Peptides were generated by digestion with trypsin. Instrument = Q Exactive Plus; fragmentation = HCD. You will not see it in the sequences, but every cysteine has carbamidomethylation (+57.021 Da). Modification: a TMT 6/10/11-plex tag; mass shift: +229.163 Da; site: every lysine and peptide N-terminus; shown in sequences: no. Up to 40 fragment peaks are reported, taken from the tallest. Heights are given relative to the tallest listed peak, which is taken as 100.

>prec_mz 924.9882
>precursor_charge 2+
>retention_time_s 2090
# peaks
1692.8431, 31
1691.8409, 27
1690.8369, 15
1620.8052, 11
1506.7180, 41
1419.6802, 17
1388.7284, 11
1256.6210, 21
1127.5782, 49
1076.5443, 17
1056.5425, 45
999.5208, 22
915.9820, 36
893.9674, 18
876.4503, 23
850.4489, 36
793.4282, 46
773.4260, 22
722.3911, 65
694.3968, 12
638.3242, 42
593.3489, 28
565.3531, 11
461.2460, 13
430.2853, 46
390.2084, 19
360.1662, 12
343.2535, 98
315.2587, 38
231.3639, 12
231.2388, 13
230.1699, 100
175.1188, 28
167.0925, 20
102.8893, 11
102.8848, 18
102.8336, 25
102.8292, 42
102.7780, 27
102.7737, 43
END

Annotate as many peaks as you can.
175.1188 = y1, 230.1699 = cleaved tag, 315.2587 = a1, 343.2535 = b1, 390.2084 = y4, 430.2853 = b2, 461.2460 = y5, 565.3531 = a3, 593.3489 = b3, 694.3968 = a4, 722.3911 = b4, 773.4260 = y8, 793.4282 = b5, 850.4489 = b6, 915.9820 = precursor-18^2, 999.5208 = y10, 1056.5425 = y11, 1076.5443 = b8, 1127.5782 = y12, 1256.6210 = y13, 1388.7284 = b11, 1419.6802 = y14, 1506.7180 = y15

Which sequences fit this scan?
LSYEAGPEQALASAGR [almost certain, 99%]